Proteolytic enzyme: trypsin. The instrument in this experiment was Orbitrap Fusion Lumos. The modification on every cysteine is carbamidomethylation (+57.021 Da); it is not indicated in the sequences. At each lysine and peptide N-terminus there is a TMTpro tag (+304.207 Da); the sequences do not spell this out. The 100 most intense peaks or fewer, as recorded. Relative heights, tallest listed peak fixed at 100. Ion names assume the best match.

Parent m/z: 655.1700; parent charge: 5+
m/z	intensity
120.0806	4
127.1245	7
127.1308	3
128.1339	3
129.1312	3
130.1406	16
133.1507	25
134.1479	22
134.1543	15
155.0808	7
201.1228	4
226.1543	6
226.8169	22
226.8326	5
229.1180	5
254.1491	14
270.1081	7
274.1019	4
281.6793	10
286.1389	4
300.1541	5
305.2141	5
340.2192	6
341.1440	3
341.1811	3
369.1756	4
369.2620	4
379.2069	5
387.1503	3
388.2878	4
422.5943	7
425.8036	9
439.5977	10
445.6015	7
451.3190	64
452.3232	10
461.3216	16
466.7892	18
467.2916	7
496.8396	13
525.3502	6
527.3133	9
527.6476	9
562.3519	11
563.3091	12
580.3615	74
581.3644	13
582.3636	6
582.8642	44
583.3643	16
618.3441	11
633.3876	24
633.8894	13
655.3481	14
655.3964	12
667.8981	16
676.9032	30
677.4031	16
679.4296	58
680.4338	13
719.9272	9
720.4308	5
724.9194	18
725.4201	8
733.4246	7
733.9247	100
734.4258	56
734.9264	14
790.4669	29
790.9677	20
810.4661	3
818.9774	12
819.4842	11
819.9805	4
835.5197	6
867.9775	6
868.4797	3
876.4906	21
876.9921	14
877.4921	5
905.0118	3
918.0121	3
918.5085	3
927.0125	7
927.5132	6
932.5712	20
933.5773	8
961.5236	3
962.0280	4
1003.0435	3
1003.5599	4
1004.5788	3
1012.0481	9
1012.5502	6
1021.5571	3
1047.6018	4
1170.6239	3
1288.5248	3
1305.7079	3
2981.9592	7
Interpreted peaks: 733.9247 b9++; 580.3615 y2; 451.3190 y1; 679.4296 y3; 734.4258 b9++ isotope; 582.8642 b6++; 676.9032 b8++; 790.4669 b10++; 133.1507 tag reporter; 633.3876 b7++; 134.1479 tag reporter; 876.4906 b12++; 932.5712 y6; 790.9677 b10++ isotope; 466.7892 y6++; 724.9194 b9-H2O++; 677.4031 b8++ isotope; 461.3216 b3++; 130.1406 tag reporter; 667.8981 b8-H2O++; 583.3643 b6++ isotope; 134.1543 tag reporter; 734.9264 b9++ 2nd isotope; 876.9921 b12++ isotope; 254.1491 internal-PGV; 496.8396 b4++; 581.3644 y2 isotope; 680.4338 y3 isotope; 633.8894 b7++ isotope; 818.9774 b11++; 562.3519 y2-H2O; 819.4842 b11++ isotope; 281.6793 y2-H2O++; 452.3232 y1 isotope; 1012.0481 b15-H2O++; 425.8036 b2++; 933.5773 y6 isotope; 725.4201 b9-H2O++ isotope; 155.0808 internal-PG; 467.2916 y6++ isotope; 270.1081 internal-DPG; 127.1245 tag reporter; 927.0125 b13++; 582.3636 y2 2nd isotope; 525.3502 b5++; 927.5132 b13++ isotope; 867.9775 b12-NH3++; 340.2192 y3++; 1012.5502 b15-H2O++ isotope; 835.5197 y5; 305.2141 whole tag; 877.4921 b12++ 2nd isotope; 300.1541 internal-LAD; 229.1180 internal-VE; 201.1228 internal-VE-CO; 369.1756 internal-DPGV; 1047.6018 y7; 274.1019 internal-GDT; 369.2620 b1++; 819.9805 b11++ 2nd isotope; 962.0280 b14-H2O++ isotope; 286.1389 internal-LGD; 961.5236 b14-H2O++; 127.1308 tag reporter; 868.4797 b12-NH3++ isotope; 810.4661 b11-NH3++; 128.1339 tag reporter; 129.1312 tag reporter; 341.1440 internal-ADPG; 918.0121 b13-H2O++; 1170.6239 b18++; 918.5085 b13-H2O++ isotope
Potential peptides:
  KIAAGDTSNLGDTSTLADPGVVEK	secure, 99%
Calculated mass: 3270.8129 Da | Share of listed intensity explained: 85% | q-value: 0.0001 | Measured neutral mass: 3270.814 Da | Order not shown by the fragments: S14-A17, G20-V21